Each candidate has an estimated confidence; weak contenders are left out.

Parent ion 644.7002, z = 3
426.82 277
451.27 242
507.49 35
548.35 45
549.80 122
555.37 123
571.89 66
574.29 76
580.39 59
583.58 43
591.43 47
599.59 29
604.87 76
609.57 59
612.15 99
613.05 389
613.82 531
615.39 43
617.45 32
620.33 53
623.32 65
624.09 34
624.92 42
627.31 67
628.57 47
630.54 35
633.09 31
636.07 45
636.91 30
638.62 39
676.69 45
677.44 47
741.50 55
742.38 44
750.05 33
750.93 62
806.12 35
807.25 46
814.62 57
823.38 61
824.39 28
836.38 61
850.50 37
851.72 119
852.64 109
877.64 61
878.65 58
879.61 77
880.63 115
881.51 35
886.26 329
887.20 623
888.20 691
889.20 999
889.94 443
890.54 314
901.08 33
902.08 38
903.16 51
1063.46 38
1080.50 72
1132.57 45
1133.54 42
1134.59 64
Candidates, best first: {"(tmtpro)-K(tmtpro)DQEGGEEK(tmtpro)": "probable"}
Precursor mass error: +0.3 ppm
Backbone bonds with an ion: 5 of 8
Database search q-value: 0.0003
Protein match: Protein diaphanous homolog 1 (DIAPH1, O60610)
Position in protein: 830-838
Order taken from the database: K1-D2, Q3-E4
Fragment ions:
- b2++, 426.82
- y1, 451.27
- b4++, 555.37
- y2, 580.39
- b6++, 612.15
- y5, 823.38
- y5 isotope, 824.39
- y7, 1080.50

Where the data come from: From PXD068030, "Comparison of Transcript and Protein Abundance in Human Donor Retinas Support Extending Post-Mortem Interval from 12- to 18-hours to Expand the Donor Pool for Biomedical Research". Sample organism: Homo sapiens. Experimental condition: material: retina (macular punch inferior to fovea); mixed in multiplex: post-mortem interval 12 h and 18 h, 7 donors; fraction: high pH fraction 23% acetonitrile. For digestion, trypsin was used. Instrument: Orbitrap Eclipse (fragmentation by CID). Fragments were measured at unit resolution, so match them within 0.5 m/z.